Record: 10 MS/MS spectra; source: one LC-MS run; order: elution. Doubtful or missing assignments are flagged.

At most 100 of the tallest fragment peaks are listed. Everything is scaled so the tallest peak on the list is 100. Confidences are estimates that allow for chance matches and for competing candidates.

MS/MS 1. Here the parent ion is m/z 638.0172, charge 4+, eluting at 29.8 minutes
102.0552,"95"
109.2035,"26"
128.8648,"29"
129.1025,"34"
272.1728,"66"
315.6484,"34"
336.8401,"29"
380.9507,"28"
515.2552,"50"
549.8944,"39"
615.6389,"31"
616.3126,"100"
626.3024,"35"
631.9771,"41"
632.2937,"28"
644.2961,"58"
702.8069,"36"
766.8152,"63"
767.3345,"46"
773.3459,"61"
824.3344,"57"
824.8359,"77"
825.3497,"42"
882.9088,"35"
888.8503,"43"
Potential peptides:
* RPSHGKHEDDEDEDEEEDQPR (90%)
Bonds covered: 6 of 20 | Residues whose order the peaks leave open: R1-E13, D18-Q19, P20-R21
Peak assignments:
102.0552,immonium E
272.1728,y2
515.2552,y4
549.8944,b14+++
644.2961,y5
766.8152,b13++
773.3459,y6
824.3344,b14++
824.8359,b14++ 13C
888.8503,b15++

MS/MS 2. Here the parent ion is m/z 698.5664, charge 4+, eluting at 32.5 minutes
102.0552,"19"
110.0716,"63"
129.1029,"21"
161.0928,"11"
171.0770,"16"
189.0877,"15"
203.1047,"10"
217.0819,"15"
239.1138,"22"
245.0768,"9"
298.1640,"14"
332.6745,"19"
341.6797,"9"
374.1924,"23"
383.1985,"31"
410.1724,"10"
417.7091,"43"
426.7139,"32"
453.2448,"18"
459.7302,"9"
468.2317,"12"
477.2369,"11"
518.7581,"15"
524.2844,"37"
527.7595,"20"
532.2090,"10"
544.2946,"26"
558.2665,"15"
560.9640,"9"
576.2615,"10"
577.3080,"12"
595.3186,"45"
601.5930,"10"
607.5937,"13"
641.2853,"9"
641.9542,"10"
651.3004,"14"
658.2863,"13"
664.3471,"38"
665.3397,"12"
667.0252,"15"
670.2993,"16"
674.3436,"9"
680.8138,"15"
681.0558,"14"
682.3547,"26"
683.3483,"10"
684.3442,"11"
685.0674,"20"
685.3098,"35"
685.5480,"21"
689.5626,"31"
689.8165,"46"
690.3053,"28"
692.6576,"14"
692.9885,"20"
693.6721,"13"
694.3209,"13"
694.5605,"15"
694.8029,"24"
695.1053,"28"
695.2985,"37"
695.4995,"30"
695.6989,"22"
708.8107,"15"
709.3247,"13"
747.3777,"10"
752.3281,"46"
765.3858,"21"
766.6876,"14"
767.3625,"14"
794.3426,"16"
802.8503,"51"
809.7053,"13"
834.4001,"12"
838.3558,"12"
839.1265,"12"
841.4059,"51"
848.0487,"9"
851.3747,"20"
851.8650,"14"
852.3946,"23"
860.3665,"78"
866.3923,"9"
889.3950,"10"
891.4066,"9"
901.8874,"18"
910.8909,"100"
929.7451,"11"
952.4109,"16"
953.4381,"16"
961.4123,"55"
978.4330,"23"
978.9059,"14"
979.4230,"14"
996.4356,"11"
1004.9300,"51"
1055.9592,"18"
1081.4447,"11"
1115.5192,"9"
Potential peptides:
* HTTIAASTSTTDTSDAN(+0.98)HHPTTEHEK (95%)
Bonds covered: 15 of 25 | Residues whose order the peaks leave open: H1-T2, T3-I4, A16-N17, P20-K26
Peak assignments:
102.0552,immonium E
110.0716,immonium H
129.1029,y1-H2O
161.0928,internal ST-CO
171.0770,internal ST-H2O
189.0877,internal ST
203.1047,internal TT
217.0819,internal TD
239.1138,b2
298.1640,b6++
332.6745,b7-H2O++
341.6797,b7++
383.1985,b8-H2O++
426.7139,b9-H2O++
453.2448,b4
477.2369,b10-H2O++
524.2844,b5
527.7595,b11-H2O++
558.2665,y9++
577.3080,b6-H2O
595.3186,b6
607.5937,y16+++
641.2853,y17+++
651.3004,y11++
664.3471,b7-H2O
682.3547,b7
695.2985,internal PTTEHE
708.8107,y12++
752.3281,y13++
765.3858,b8-H2O
794.3426,y14-NH3++
802.8503,y14++
841.4059,y7
860.3665,y15++
901.8874,y16-H2O++
910.8909,y16++
952.4109,y17-H2O++
961.4123,y17++
1004.9300,y18++
1115.5192,y9

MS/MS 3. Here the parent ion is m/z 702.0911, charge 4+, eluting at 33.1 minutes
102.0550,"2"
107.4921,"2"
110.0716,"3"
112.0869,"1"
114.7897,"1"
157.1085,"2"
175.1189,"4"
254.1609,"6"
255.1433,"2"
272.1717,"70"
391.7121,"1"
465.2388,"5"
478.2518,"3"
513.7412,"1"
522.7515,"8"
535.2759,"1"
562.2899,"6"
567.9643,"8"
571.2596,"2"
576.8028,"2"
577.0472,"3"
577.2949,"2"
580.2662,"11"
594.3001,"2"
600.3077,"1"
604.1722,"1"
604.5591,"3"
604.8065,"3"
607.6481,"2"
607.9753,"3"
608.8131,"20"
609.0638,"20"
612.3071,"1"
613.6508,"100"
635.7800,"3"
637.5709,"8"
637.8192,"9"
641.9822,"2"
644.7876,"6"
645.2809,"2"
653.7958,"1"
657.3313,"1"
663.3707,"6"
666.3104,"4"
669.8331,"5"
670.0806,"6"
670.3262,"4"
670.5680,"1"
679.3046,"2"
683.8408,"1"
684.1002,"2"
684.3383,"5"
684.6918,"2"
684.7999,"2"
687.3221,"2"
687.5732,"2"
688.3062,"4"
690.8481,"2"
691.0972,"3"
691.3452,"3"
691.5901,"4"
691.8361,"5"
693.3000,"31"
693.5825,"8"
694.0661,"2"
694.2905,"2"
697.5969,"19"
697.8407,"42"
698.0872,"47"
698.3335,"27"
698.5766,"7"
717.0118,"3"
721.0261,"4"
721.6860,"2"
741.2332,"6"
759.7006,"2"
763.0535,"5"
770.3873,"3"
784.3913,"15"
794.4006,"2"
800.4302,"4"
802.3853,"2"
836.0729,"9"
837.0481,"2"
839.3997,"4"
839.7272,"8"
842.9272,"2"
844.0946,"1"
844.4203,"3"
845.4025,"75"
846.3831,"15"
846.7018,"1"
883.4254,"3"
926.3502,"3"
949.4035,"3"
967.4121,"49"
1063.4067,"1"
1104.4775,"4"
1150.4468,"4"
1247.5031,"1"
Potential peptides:
* EEDQPRPDHPPQRPSRPEQQEPR (90%)
Bonds covered: 13 of 22 | Cleavage: one end was not made by the enzyme | Residues whose order the peaks leave open: Q4-R6, P7-D8, P10-R13, P14-R16, P17-E18
Peak assignments:
102.0550,a1
110.0716,immonium H
112.0869,immonium R-NH3
157.1085,y1-H2O
175.1189,y1
254.1609,y2-H2O
255.1433,y2-NH3
272.1717,y2
567.9643,y14+++
608.8131,y20++++
609.0638,y20++++ 13C
612.3071,y10++
613.6508,y15+++
637.5709,y21++++
637.8192,y21++++ 13C
657.3313,y5
669.8331,y22++++
670.0806,y22++++ 13C
670.3262,y22++++ 13C2
684.3383,y17+++
697.5969,prec-H2O++++
697.8407,prec-NH3++++
698.0872,prec-NH3++++ 13C
698.3335,prec-NH3++++ 13C2
717.0118,b18+++
759.7006,b19+++
794.4006,y13-NH3++
802.3853,b20+++
842.9272,y14-NH3++
845.4025,b21+++
883.4254,y7
949.4035,b8-H2O
967.4121,b8
1104.4775,b9

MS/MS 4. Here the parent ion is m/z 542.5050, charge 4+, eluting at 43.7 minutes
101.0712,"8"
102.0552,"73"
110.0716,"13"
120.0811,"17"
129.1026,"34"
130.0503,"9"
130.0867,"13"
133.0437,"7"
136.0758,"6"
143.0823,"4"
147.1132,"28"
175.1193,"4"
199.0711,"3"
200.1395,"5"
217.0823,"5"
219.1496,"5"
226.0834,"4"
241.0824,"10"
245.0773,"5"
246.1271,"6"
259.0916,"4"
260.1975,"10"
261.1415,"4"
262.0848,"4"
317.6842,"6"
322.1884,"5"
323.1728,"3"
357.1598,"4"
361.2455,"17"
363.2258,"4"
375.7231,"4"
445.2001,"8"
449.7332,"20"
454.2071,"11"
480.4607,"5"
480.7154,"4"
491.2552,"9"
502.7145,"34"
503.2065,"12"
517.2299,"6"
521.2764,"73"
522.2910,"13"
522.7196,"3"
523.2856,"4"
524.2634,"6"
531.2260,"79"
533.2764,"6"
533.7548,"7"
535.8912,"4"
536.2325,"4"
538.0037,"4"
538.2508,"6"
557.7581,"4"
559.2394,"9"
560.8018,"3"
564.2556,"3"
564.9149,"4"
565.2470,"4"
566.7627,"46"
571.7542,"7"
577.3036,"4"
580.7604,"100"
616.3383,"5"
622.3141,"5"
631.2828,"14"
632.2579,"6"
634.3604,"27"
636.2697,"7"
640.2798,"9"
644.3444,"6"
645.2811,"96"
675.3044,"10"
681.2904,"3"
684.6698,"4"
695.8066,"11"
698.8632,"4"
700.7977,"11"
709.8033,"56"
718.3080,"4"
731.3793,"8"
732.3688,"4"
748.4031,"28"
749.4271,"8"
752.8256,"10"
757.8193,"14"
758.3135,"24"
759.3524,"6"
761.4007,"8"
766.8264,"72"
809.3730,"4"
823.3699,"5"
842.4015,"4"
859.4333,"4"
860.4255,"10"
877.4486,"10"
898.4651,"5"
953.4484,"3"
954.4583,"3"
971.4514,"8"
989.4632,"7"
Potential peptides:
* ERGC(+57.02)ETRN(+0.98)GVEENIC(+57.02)TLK picked at isotope +1 (90%)
Bonds covered: 12 of 17 | Residues whose order the peaks leave open: E1-C4, E5-R7
Peak assignments:
102.0552,a1
129.1026,y1-H2O
130.0867,y1-NH3
133.0437,immonium C(cam)
147.1132,y1
241.0824,internal EE-H2O
259.0916,internal EE
260.1975,y2
261.1415,y4++
262.0848,internal C(+57.02)T
317.6842,y5++
361.2455,y3
445.2001,b7++
502.7145,b8++
503.2065,b4
521.2764,y4
531.2260,b9++
571.7542,b10-H2O++
580.7604,b10++
634.3604,y5
636.2697,b16+++
645.2811,b11++
700.7977,b12-H2O++
709.8033,b12++
731.3793,y6-NH3
748.4031,y6
757.8193,b13-H2O++
758.3135,b13-NH3++
766.8264,b13++
823.3699,b14++
859.4333,y7-H2O
860.4255,y7-NH3
877.4486,y7
989.4632,y8-NH3

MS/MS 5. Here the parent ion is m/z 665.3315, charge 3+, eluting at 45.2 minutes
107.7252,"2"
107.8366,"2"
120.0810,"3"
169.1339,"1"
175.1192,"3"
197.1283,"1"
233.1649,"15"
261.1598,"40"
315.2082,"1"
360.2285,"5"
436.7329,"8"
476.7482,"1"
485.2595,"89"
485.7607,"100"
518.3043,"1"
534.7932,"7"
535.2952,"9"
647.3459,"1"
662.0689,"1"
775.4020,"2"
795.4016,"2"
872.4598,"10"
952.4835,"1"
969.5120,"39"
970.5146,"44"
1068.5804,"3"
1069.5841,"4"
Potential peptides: none found

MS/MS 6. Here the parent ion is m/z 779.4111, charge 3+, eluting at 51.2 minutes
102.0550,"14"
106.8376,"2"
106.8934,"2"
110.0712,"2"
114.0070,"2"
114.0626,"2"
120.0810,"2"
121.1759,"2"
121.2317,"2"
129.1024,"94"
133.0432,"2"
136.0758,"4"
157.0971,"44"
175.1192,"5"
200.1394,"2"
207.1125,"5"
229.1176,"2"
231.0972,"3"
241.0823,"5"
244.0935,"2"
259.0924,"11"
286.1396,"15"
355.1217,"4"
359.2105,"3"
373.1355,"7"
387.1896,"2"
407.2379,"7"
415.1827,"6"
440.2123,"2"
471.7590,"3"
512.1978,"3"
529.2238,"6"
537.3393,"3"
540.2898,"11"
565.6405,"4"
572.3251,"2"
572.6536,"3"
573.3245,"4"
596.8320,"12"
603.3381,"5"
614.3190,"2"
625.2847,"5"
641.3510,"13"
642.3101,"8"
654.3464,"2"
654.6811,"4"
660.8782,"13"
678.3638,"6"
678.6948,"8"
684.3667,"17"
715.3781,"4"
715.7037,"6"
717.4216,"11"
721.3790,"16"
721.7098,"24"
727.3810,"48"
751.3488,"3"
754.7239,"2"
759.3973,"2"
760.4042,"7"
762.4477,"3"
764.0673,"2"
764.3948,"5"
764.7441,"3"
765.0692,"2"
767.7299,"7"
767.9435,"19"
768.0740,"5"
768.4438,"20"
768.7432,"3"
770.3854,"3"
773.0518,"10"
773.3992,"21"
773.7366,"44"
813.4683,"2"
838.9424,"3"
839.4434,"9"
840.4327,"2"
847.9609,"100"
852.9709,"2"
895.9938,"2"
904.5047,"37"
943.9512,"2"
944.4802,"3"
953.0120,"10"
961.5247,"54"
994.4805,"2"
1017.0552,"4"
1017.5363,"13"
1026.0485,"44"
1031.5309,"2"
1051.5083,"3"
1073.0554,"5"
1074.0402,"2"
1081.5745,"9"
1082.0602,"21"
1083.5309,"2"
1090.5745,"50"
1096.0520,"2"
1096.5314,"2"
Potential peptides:
* GVEENIC(+57.02)TLKLHENIARPSR (99%)
Bonds covered: 14 of 19 | Cleavage: one end was not made by the enzyme | Residues whose order the peaks leave open: N14-S19
Peak assignments:
102.0550,immonium E
110.0712,immonium H
129.1024,a2
133.0432,immonium C(cam)
157.0971,b2
175.1192,y1
229.1176,internal VE
231.0972,internal EE-CO
241.0823,internal EE-H2O
244.0935,internal EN
259.0924,internal EE
286.1396,b3
373.1355,internal EEN
387.1896,a4
407.2379,y7++
415.1827,b4
471.7590,y8++
512.1978,b5-NH3
529.2238,b5
540.2898,y9++
596.8320,y10++
614.3190,a6
625.2847,b6-NH3
642.3101,b6
660.8782,y11++
684.3667,y17+++
717.4216,y12++
727.3810,y18+++
760.4042,y19+++
767.9435,y13++
768.4438,y13++ 13C
773.3992,prec-H2O+++
773.7366,prec-NH3+++
813.4683,y7
839.4434,y14-NH3++
847.9609,y14++
895.9938,y15-NH3++
904.5047,y15++
953.0120,y16-NH3++
961.5247,y16++
1017.5363,y17-NH3++
1026.0485,y17++
1082.0602,y18-NH3++
1090.5745,y18++

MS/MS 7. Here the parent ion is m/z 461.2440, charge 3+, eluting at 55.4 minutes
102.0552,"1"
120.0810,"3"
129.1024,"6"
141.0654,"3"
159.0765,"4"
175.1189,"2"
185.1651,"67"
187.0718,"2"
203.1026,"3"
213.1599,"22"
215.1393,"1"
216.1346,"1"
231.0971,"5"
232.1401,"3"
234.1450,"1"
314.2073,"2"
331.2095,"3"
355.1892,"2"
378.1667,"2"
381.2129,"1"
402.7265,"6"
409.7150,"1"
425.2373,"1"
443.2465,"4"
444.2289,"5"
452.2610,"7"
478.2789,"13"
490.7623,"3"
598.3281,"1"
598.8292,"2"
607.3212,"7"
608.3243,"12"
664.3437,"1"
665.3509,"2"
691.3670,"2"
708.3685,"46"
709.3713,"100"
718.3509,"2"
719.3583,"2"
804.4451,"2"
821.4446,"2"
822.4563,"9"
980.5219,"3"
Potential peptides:
* GESKPQFNIFSK (75%)
* anything else (25%)
Peak assignments:
102.0552,immonium E
120.0810,immonium F
129.1024,y1-H2O
159.0765,a2
187.0718,b2
216.1346,y2-H2O
234.1450,y2
381.2129,y3
490.7623,y8++
598.3281,y10++
598.8292,y10++ 13C
980.5219,y8

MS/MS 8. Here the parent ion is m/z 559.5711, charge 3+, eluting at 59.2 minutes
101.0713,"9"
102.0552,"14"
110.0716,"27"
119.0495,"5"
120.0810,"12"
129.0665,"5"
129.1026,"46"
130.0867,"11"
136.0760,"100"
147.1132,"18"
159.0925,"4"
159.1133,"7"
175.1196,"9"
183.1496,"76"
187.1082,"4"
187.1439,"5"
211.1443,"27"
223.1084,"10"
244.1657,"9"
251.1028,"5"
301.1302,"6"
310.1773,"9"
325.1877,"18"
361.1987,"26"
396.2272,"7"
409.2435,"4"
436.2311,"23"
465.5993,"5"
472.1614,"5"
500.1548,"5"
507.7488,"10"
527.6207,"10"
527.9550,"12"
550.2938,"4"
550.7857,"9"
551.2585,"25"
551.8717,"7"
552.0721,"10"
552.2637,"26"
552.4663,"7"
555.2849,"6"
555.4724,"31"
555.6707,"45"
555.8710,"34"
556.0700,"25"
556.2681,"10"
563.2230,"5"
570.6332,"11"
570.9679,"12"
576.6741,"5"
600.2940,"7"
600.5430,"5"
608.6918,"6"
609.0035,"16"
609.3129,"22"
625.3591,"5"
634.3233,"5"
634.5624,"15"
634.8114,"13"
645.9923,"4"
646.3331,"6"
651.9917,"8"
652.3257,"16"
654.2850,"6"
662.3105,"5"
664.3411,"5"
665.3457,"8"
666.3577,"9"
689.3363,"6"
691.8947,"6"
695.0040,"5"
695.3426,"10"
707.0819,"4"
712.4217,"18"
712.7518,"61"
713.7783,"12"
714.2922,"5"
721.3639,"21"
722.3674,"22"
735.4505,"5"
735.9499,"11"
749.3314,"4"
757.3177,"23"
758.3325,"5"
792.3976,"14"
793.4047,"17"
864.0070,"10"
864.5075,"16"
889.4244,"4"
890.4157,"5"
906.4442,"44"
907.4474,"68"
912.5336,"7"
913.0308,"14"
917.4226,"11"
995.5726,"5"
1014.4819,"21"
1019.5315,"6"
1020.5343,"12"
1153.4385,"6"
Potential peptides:
* YSC(+57.02)DHPPASWDWR (85%)
* anything else (15%)
Bonds covered: 8 of 12 | Cleavage: one end was not made by the enzyme | Residues whose order the peaks leave open: C3-H5, P7-A8, W10-D11
Peak assignments:
110.0716,immonium H
136.0760,immonium Y
159.0925,immonium W
175.1196,y1
223.1084,a2
251.1028,b2
361.1987,y2
507.7488,y8++
662.3105,y4
749.3314,y5
757.3177,y12++
917.4226,y7
1014.4819,y8

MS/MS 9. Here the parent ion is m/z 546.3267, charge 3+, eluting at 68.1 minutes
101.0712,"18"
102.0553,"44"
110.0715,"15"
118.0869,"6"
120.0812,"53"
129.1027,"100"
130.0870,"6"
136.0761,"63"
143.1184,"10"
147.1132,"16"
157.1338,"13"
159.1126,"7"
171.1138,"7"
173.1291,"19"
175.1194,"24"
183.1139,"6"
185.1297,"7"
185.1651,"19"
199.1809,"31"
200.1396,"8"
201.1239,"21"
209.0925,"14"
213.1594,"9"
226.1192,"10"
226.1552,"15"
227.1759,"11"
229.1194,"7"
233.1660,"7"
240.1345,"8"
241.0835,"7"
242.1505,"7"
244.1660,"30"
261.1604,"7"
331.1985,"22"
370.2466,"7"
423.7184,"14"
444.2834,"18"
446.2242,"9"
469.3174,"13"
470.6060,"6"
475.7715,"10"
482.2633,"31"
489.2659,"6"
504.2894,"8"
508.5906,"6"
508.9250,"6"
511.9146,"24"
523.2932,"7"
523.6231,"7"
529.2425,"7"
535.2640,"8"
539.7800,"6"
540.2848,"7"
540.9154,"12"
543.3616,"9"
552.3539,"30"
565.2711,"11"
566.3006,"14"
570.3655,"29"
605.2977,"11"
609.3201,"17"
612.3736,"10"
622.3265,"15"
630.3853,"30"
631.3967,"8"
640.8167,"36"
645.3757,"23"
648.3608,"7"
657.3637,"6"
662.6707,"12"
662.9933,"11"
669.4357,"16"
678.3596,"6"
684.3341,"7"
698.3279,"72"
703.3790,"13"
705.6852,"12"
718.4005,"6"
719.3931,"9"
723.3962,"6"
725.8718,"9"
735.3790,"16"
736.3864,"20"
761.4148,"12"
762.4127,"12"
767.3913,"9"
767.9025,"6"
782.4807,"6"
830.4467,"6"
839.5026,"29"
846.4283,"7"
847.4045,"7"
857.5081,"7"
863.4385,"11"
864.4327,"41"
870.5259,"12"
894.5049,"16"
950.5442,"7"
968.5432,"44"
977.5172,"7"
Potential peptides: none found

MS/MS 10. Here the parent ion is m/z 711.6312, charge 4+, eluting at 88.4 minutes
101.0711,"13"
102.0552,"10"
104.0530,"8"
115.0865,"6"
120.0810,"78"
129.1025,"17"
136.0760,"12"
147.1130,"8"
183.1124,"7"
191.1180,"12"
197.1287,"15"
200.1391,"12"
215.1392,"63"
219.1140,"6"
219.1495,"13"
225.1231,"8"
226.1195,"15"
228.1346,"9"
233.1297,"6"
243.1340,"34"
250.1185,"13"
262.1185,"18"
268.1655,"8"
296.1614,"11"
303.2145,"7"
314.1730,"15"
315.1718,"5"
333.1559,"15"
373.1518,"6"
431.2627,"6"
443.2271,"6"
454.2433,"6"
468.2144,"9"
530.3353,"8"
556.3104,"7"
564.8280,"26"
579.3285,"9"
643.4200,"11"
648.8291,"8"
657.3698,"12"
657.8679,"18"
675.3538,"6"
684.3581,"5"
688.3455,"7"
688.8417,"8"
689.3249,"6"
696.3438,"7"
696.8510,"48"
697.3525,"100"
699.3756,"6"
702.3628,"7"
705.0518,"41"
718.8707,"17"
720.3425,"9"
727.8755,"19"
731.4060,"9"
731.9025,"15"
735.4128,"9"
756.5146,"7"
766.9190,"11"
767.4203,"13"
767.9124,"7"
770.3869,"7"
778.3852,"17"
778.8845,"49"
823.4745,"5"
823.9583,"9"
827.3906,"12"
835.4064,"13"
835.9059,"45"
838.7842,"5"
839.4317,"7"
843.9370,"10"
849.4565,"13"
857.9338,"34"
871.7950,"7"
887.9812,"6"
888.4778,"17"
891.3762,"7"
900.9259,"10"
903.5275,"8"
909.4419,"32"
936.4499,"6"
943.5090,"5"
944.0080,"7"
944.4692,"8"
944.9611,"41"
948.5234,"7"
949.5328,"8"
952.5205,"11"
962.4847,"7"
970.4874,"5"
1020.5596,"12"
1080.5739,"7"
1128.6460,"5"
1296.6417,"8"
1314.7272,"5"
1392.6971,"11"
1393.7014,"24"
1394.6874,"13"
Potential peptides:
* TLN(+0.98)RNGLHLPSYSPYPQM(+15.99)IIVVQGK picked at isotope +1 (90%)
Bonds covered: 12 of 24 | Residues whose order the peaks leave open: T1-L2, N3-H8, P10-Y12, P14-Y15, P16-Q17, V22-G24
Peak assignments:
101.0711,immonium Q
104.0530,immonium M
129.1025,y1-H2O
136.0760,immonium Y
147.1130,y1
197.1287,b2-H2O
215.1392,b2
315.1718,y3-NH3
431.2627,y4
454.2433,b8++
530.3353,y5
556.3104,y10-NH3++
564.8280,y10++
643.4200,y6
675.3538,b12-H2O++
684.3581,b12++
696.3438,b18+++
718.8707,b13-H2O++
727.8755,b13++
857.9338,b15++
903.5275,y8
970.4874,b17++
1020.5596,b9
1128.6460,y10

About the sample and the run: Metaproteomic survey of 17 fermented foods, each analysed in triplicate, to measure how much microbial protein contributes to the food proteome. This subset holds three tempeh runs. The sample: material: tempeh; extract: SDS lysate, S-Trap tryptic peptides. Cleaved with trypsin. Mass spectrometer: Orbitrap Exploris 480. Fragmentation method: HCD.